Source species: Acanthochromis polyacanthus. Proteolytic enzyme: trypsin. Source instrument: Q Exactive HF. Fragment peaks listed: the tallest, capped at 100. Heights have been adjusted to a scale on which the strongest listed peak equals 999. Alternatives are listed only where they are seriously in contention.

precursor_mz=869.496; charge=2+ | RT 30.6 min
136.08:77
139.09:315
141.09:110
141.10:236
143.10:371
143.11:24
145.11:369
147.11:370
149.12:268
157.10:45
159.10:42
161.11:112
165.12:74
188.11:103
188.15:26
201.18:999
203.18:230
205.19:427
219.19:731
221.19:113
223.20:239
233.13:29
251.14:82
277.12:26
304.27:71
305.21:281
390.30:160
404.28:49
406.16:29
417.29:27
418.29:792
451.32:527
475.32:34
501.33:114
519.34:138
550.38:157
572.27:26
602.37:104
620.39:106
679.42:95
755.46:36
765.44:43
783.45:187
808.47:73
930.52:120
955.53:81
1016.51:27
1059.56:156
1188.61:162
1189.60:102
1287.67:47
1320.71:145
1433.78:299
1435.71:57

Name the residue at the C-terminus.
It is lysine (K).

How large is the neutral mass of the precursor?
By the relation M = (m/z − 1.00728) × 2, M is 1736.977 Da.

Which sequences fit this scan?
(+304.21)-LTTYFEEVK(+304.21)
Posterior probability: 0.99

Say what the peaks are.
y1 = 451.32, y2 = 550.38, y3 = 679.42, y4 = 808.47, y5 = 955.53, y8 = 1320.71, b1 = 418.29, b2 = 519.34, b3 = 620.39, b4 = 783.45, b5 = 930.52, b6 = 1059.56, b7 = 1188.61, b8 = 1287.67, b2-H2O = 501.33, b3-H2O = 602.37, b4-H2O = 765.44, a1 = 390.30, a4 = 755.46, int FEE = 406.16, immonium Y = 136.08, cleaved tag = 305.21

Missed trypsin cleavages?
Count: 0.